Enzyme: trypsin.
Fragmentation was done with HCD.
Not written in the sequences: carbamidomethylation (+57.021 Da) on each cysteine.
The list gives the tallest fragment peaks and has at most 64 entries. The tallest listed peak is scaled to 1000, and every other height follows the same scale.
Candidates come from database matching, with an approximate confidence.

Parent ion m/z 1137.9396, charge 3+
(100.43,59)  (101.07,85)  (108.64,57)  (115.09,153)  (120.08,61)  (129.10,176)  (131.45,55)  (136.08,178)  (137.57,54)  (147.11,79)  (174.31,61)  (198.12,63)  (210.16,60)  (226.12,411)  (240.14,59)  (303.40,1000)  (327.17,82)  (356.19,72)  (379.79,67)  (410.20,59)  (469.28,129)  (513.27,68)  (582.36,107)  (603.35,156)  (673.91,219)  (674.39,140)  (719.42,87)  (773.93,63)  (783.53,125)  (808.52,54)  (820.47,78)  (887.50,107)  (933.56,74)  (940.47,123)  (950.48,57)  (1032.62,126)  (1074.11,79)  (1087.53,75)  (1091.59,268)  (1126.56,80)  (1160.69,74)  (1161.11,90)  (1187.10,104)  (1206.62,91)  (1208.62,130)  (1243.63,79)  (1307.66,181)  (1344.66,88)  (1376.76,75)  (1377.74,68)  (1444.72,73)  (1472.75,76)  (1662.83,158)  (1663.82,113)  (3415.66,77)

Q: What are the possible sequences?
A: AGINILHTLVQSESKGGANTLTDGFNVASQLQK (very strong)

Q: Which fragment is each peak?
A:
m/z 101.07: a2
m/z 120.08: imm(F)
m/z 129.10: y1-H2O
m/z 147.11: y1
m/z 356.19: b4
m/z 469.28: b5
m/z 582.36: b6
m/z 603.35: y5
m/z 674.39: y6
m/z 719.42: b7
m/z 820.47: b8
m/z 887.50: y8
m/z 933.56: b9
m/z 1032.62: b10
m/z 1091.59: y10
m/z 1126.56: y22^2
m/z 1160.69: b11
m/z 1161.11: b23^2
m/z 1206.62: y11
m/z 1307.66: y12
m/z 1376.76: b13